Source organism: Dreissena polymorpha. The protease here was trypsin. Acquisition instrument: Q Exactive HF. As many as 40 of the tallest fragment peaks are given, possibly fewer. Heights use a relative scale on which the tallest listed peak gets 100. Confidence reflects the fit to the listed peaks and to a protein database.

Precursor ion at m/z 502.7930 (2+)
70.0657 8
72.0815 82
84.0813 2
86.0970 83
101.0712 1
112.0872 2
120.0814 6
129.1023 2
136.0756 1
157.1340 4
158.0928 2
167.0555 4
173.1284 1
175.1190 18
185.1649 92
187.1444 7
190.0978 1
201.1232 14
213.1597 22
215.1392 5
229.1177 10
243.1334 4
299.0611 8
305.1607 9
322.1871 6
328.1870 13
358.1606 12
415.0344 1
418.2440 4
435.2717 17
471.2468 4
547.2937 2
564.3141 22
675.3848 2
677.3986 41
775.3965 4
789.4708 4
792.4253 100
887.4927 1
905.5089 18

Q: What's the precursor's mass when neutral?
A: Take the m/z, subtract 1.00728, multiply what remains by 2, and you get 1003.571 Da.

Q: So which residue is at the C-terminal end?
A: That is arginine (R).

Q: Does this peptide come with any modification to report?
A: None.

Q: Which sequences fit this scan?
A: VLDIELFR [almost certain, 99%]

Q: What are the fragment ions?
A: {"Imm-V": 72.0815, "Imm-L/I": 86.0970, "Imm-R-NH3": 112.0872, "Imm-F": 120.0814, "y1-NH3+": 158.0928, "y1+": 175.1190, "a2+": 185.1649, "int. LD-CO": 201.1232, "b2+": 213.1597, "int. IE-CO": 215.1392, "int. LD": 229.1177, "int. IE": 243.1334, "y2-NH3+": 305.1607, "y2+": 322.1871, "b3+": 328.1870, "int. DIE": 358.1606, "y3-NH3+": 418.2440, "y3+": 435.2717, "int. LDIE": 471.2468, "y4+": 564.3141, "y5+": 677.3986, "y6-NH3+": 775.3965, "y6+": 792.4253, "y7-H2O+": 887.4927, "y7+": 905.5089}